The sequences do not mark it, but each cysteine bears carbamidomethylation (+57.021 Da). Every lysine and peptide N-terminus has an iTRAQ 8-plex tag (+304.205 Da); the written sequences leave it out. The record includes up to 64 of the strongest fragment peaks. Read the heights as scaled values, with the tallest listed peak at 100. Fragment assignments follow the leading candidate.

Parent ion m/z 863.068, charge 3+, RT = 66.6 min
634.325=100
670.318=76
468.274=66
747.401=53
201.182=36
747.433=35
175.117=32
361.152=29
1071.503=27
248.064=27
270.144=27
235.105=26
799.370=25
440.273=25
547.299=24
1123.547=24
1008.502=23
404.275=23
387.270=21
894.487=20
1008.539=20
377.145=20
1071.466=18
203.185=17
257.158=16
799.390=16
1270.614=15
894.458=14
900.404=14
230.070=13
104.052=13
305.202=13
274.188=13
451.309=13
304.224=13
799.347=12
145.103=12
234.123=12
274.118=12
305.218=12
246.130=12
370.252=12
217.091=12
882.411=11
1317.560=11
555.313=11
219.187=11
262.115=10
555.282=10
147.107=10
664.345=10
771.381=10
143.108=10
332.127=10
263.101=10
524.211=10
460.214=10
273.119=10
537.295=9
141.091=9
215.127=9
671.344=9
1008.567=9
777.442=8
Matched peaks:
y1 +R: 175.117
y2 +V: 274.188
y3 +L: 387.270
y4 +C: 547.299
y5 +S: 634.325
y7 +FI: 894.487
y8 +N: 1008.539
y9 +D: 1123.547
y10 +F: 1270.614
b1 +Y: 468.274
b2 +S: 555.313
b4 +DE: 799.370
b7 +TGN: 1071.503
b9 +MD: 1317.560
y2-NH3: 257.158
y3-NH3: 370.252
b2-H2O: 537.295
b5-H2O: 882.411
a1: 440.273
a4: 771.381
internal TGN: 273.119
internal ISC: 361.152
internal FDN: 377.145
internal FDNF: 524.211
Imm-M: 104.052
Match: YSDETGNMDFDNFISCLVR 0.99
Elemental formula: C104[13C]7H167N28[15N]O38S2
Cleavages seen: 13 of 18
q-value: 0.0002

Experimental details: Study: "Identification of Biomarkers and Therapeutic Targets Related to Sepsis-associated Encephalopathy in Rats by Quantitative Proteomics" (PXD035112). The biological source of the sample is Rattus norvegicus. The sample: strain: Sprague-Dawley; material: whole brain tissue; time: 24 h after surgery; mixed groups: cecal ligation and puncture sepsis and sham surgery. enzyme=trypsin. Which instrument? TripleTOF 5600.